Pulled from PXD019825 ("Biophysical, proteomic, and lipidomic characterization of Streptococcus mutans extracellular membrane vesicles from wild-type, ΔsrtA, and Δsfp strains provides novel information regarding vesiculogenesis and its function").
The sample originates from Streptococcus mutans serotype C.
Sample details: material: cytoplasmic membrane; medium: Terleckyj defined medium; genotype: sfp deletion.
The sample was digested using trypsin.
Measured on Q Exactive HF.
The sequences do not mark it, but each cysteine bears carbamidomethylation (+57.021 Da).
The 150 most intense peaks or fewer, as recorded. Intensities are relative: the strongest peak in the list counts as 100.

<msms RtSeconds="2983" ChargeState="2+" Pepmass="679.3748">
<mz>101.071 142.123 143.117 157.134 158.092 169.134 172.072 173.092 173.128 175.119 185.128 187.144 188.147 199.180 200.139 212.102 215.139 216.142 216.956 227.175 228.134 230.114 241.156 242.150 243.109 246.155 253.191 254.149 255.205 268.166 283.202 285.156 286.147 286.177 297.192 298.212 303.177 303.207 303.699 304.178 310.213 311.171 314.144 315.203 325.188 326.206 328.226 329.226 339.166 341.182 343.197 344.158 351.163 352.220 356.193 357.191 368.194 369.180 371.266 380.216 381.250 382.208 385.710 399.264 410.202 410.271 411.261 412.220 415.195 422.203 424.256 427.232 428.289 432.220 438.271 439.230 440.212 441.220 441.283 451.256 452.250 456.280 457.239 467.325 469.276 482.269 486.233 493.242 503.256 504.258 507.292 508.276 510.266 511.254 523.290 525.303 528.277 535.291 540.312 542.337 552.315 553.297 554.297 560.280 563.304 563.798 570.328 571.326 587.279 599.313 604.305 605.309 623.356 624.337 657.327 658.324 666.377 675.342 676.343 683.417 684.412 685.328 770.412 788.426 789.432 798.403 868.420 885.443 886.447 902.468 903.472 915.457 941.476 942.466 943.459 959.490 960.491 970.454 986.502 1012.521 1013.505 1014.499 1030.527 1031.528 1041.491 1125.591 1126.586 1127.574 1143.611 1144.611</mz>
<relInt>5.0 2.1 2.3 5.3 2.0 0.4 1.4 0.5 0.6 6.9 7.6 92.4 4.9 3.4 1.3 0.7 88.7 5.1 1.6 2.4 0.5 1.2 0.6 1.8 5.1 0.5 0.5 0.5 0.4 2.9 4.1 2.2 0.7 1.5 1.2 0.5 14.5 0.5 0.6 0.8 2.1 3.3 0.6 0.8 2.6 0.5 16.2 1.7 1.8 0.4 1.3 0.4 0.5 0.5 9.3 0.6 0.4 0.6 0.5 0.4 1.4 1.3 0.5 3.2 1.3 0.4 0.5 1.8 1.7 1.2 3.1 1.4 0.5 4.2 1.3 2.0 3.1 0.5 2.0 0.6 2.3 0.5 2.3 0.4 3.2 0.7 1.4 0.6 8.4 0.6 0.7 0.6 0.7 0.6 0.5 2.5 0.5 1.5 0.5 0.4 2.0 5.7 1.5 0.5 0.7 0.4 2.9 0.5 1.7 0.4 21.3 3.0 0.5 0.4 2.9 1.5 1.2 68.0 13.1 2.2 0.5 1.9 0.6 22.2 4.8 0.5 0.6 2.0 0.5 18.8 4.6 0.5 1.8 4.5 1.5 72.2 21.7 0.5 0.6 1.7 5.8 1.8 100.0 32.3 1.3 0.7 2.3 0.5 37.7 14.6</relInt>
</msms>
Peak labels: 175.12 is y(1) +R, 246.16 is y(2) +A, 303.18 is y(3) +G, 432.22 is y(4) +E, 503.26 is y(5) +A, 604.31 is y(6) +T, 675.34 is y(7) +A, 788.43 is y(8) +I, 902.47 is y(9) +N, 959.49 is y(10) +G, 1030.53 is y(11) +A, 1143.61 is y(12) +I, 215.14 is b(2) +TL, 328.23 is b(3) +I, 399.26 is b(4) +A, 456.28 is b(5) +G, 570.33 is b(6) +N, 158.09 is y(1)-NH3, 286.15 is y(3)-NH3, 415.20 is y(4)-NH3, 486.23 is y(5)-NH3, 587.28 is y(6)-NH3, 657.33 is y(7)-H2O, 770.41 is y(8)-H2O, 385.71 is y(8)-H2O(2+), 885.44 is y(9)-NH3, 941.48 is y(10)-H2O, 942.47 is y(10)-NH3, 1012.52 is y(11)-H2O, 1013.51 is y(11)-NH3, 1125.59 is y(12)-H2O, 1126.59 is y(12)-NH3, 563.30 is y(12)-H2O(2+), 563.80 is y(12)-NH3(2+), 310.21 is b(3)-H2O, 381.25 is b(4)-H2O, 438.27 is b(5)-H2O, 552.32 is b(6)-H2O, 553.30 is b(6)-NH3, 666.38 is b(7)-NH3, 187.14 is a(2), 371.27 is a(4), 428.29 is a(5), 157.13 is int. IA-CO, 172.07 is int. GN, 173.09 is int. AT, 185.13 is int. IA, 199.18 is int. LI-CO, 200.14 is int. NI-CO, 227.18 is int. LI, 228.13 is int. NI, 242.15 is int. IAG, 243.11 is int. AGN, 268.17 is int. IAT-H2O, 285.16 is int. GNI, 286.18 is int. IAT, 298.21 is int. LIA, 356.19 is int. IAGN, 188.15 is a(2) iso1, 216.14 is b(2) iso1, 304.18 is y(3) iso1, 504.26 is y(5) iso1, 554.30 is b(6)-NH3 iso1, 571.33 is b(6) iso1, 605.31 is y(6) iso1, 676.34 is y(7) iso1, 789.43 is y(8) iso1, 886.45 is y(9)-NH3 iso1, 903.47 is y(9) iso1, 960.49 is y(10) iso1, 1031.53 is y(11) iso1, 1144.61 is y(12) iso1
Top candidate: TLIAGNIATAEGAR [confident]
Modified residues: none
Elemental formula: C57H100N18O20
Theoretical neutral mass: 1356.7361 Da
Precursor mass error: -0.8 ppm
Protein: Inosine-5'-monophosphate dehydrogenase (guaB, A0AAX1K1D5)
Location: 277-290
Precursor neutral mass: 1356.735 Da
Stretches of unproven order: T1-L2